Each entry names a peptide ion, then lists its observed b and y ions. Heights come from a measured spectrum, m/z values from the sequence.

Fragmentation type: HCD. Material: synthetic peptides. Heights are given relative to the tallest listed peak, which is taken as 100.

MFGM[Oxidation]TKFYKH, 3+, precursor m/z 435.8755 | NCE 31
156.077 ... 100% [y1], 279.116 ... 2% [b2], 284.172 ... 8% [y2]
412.227 ... 2% [y6++], 447.235 ... 3% [y3], 485.744 ... 3% [y7++]
514.255 ... 19% [y8++], 587.789 ... 23% [y9++], 594.303 ... 6% [y4]
722.398 ... 3% [y5], 823.446 ... 4% [y6]

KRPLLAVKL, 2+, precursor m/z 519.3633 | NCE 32
132.102 ... 12% [y1], 260.197 ... 41% [y2], 285.203 ... 8% [b2]
340.234 ... 5% [b6++], 359.265 ... 3% [y3], 389.769 ... 5% [b7++]
453.816 ... 12% [b8++], 495.340 ... 2% [b4], 608.424 ... 8% [b5]
679.461 ... 53% [b6], 753.523 ... 3% [y7], 778.530 ... 100% [b7]

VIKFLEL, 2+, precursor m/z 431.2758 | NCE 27
132.102 ... 37% [y1], 213.160 ... 16% [b2], 261.145 ... 3% [y2]
341.255 ... 2% [b3], 365.729 ... 4% [b6++], 374.229 ... 2% [y3]
488.323 ... 7% [b4], 521.297 ... 4% [y4], 601.407 ... 10% [b5]
649.392 ... 100% [y5], 730.450 ... 19% [b6], 762.476 ... 35% [y6]

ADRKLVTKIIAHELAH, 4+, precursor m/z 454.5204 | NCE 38
156.077 ... 100% [y1], 187.071 ... 2% [b2], 227.114 ... 16% [y2]
292.679 ... 9% [b5++], 303.653 ... 8% [y5++], 339.172 ... 4% [y6++]
340.198 ... 7% [y3], 342.214 ... 3% [b6++], 343.172 ... 4% [b3]
395.714 ... 4% [y7++], 449.614 ... 2% [b12+++], 456.785 ... 5% [b8++]
469.241 ... 10% [y4], 471.267 ... 15% [b4], 492.628 ... 2% [b13+++]
513.327 ... 5% [b9++], 516.303 ... 2% [y9++], 566.827 ... 2% [y10++]
584.352 ... 12% [b5], 605.388 ... 1% [b11++], 606.299 ... 8% [y5]
616.362 ... 9% [y11++], 673.917 ... 3% [b12++], 677.337 ... 8% [y6]
683.420 ... 6% [b6], 738.438 ... 1% [b13++], 784.468 ... 1% [b7]
790.421 ... 5% [y7], 903.505 ... 3% [y8], 912.562 ... 1% [b8]

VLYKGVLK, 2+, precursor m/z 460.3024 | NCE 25
147.113 ... 16% [y1], 213.160 ... 29% [b2], 260.197 ... 4% [y2]
354.226 ... 15% [y6++], 376.223 ... 2% [b3], 410.768 ... 27% [y7++]
416.287 ... 10% [y4], 544.382 ... 11% [y5], 561.340 ... 6% [b5]
660.408 ... 9% [b6], 707.445 ... 100% [y6], 773.492 ... 14% [b7]
820.529 ... 18% [y7]

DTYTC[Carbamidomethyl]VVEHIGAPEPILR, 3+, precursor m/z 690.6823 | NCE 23
175.119 ... 2% [y1], 217.082 ... 29% [b2], 249.674 ... 2% [y4++]
288.203 ... 1% [y2], 362.721 ... 67% [y6++], 380.145 ... 8% [b3]
398.240 ... 7% [y7++], 481.193 ... 15% [b4], 483.293 ... 2% [y9++]
498.340 ... 16% [y4], 551.822 ... 8% [y10++], 553.235 ... 8% [b9++]
609.777 ... 3% [b10++], 616.343 ... 14% [y11++], 627.382 ... 3% [y5]
638.287 ... 25% [b11++], 641.224 ... 2% [b5], 665.878 ... 29% [y12++]
673.806 ... 18% [b12++], 715.412 ... 24% [y13++], 724.435 ... 59% [y6]
740.292 ... 4% [b6], 795.427 ... 69% [y14++], 845.951 ... 100% [y15++]
852.494 ... 23% [y8], 927.483 ... 68% [y16++], 965.578 ... 3% [y9]
1105.462 ... 2% [b9], 1218.546 ... 1% [b10], 1275.567 ... 2% [b11]
1346.604 ... 8% [b12]